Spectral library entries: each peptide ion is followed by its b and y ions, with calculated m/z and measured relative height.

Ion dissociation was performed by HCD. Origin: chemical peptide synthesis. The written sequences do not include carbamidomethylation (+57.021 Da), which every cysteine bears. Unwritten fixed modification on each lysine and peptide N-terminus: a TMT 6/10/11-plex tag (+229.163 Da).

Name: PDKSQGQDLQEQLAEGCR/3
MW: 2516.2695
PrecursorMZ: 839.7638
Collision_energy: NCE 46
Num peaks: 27
175.119 27 y1
335.150 5 y2
392.171 46 y3
400.258 8 b3(2+)
442.250 55 b2
443.774 6 b4(2+)
507.803 14 b5(2+)
521.214 11 y4
536.314 8 b6(2+)
592.251 24 y5
600.343 13 b7(2+)
657.856 100 b8(2+)
705.335 17 y6
714.398 13 b9(2+)
778.428 12 b10(2+)
799.508 3 b3
816.376 11 y14(2+)
833.393 18 y7
842.949 5 b11(2+)
906.978 2 b12(2+)
962.436 13 y8
1090.495 8 y9
1199.678 2 b7
1203.579 26 y10
1314.705 5 b8
1318.606 5 y11
1503.686 5 y13

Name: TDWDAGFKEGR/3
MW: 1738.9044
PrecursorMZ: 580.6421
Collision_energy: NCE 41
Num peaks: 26
175.119 36 y1
232.140 73 y2
331.218 16 b1
359.724 3 y4(2+)
361.183 9 y3
433.258 3 y5(2+)
446.245 100 b2
461.769 7 y6(2+)
497.288 83 y7(2+)
554.801 7 y8(2+)
632.324 16 b3
647.841 20 y9(2+)
690.372 6 b8(2+)
705.354 6 y10(2+)
718.441 3 y4
747.351 87 b4
754.893 3 b9(2+)
783.404 10 b10(2+)
818.388 13 b5
865.509 1 y5
875.410 18 b6
922.531 7 y6
993.568 9 y7
1022.478 6 b7
1108.595 7 y8
1294.674 1 y9

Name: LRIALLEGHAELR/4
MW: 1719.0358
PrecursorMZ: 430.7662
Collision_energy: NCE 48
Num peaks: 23
175.119 84 y1
250.181 48 b2(2+)
288.203 100 y2
306.723 12 b3(2+)
313.174 11 y5(2+)
341.685 2 y6(2+)
342.242 50 b4(2+)
343.254 20 b1
398.784 47 b5(2+)
417.246 23 y3
455.326 27 b6(2+)
488.283 64 y4
499.355 8 b2
519.847 22 b7(2+)
548.358 15 b8(2+)
612.439 7 b3
625.342 5 y5
682.363 7 y6
683.477 15 b4
796.561 15 b5
811.406 4 y7
909.645 4 b6
924.490 1 y8

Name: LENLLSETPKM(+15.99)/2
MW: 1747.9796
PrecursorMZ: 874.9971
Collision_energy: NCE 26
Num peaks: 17
343.254 24 b1
472.297 30 b2
586.340 22 b3
620.364 62 y3
699.424 51 b4
721.412 35 y4
792.474 100 b10(2+)
812.508 71 b5
850.454 25 y5
899.540 26 b6
937.486 58 y6
1028.583 48 b7
1050.570 39 y7
1129.630 69 b8
1163.654 12 y8
1277.697 19 y9
1406.740 21 y10

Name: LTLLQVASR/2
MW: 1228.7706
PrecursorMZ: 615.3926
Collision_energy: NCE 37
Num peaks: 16
175.119 77 y1
262.151 9 y2
333.188 9 y3
343.254 72 b1
432.257 15 y4
444.302 32 b2
557.386 69 b3
560.315 16 y5
670.470 70 b4
673.399 26 y6
786.483 29 y7
798.529 100 b5
887.531 98 y8
897.597 31 b6
968.634 20 b7
1055.666 21 b8